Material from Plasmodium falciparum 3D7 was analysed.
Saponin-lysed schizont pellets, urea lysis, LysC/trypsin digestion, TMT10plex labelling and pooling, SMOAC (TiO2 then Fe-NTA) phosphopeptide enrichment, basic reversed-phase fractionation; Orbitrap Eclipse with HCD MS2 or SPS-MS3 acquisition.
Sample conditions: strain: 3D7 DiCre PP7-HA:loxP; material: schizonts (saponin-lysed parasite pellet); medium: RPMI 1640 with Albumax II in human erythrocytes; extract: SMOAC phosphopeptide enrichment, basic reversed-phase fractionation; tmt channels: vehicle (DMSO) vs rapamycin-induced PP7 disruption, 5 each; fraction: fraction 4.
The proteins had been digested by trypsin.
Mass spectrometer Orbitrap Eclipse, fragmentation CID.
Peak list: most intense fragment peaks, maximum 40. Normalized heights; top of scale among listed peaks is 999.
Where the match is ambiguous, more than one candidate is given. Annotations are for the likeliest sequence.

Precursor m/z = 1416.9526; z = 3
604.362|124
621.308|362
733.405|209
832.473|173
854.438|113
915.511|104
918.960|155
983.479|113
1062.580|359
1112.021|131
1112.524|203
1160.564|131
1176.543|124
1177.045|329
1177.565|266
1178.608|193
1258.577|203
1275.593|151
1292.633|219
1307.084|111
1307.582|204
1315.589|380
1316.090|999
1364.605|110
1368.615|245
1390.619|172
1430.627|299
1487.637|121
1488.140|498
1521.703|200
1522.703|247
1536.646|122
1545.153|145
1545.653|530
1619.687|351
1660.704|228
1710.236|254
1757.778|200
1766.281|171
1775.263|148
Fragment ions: 604.362 y3 +NNK[TMT6plex], 733.405 y4 +E, 832.473 y5 +V, 1160.564 y7 +FT[Phospho], 1275.593 y8 +D, 1390.619 y9 +D, 1619.687 y11 +ND, 621.308 b3 +[TMT6plex]-EFD, 1112.021 b14^2+, 1176.543 b15^2+ +E, 1315.589 b17^2+ +YD, 1487.637 b20^2+ +NDD, 1545.153 b21^2+ +D, 915.511 y6-H3PO4, 1062.580 y7-H3PO4, 1292.633 y9-H3PO4, 1521.703 y11-H3PO4, 1307.084 b17-NH3^2+, 1536.646 b21-NH3^2+, 1112.524 b14^2+ isotope, 1177.045 b15^2+ isotope, 1307.582 b17-NH3^2+ isotope, 1316.090 b17^2+ isotope, 1522.703 y11-H3PO4 isotope
ID: [TMT6plex]-EFDENNIK[TMT6plex]EEEEEEEYDNDDDFT[Phospho]VENNK[TMT6plex], 0.90
Modified residues: a TMT 6/10/11-plex tag on the N-terminus, a TMT 6/10/11-plex tag on K8, phosphorylation on T23 and a TMT 6/10/11-plex tag on K28 | Calculated monoisotopic mass: 4247.8312 Da | Bonds covered: 10 of 27 | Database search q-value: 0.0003 | Organism: Plasmodium falciparum | Residues the ladder does not order: E1-D3, E4-E14, Y16-D17, N18-D19, F22-T23, N26-K28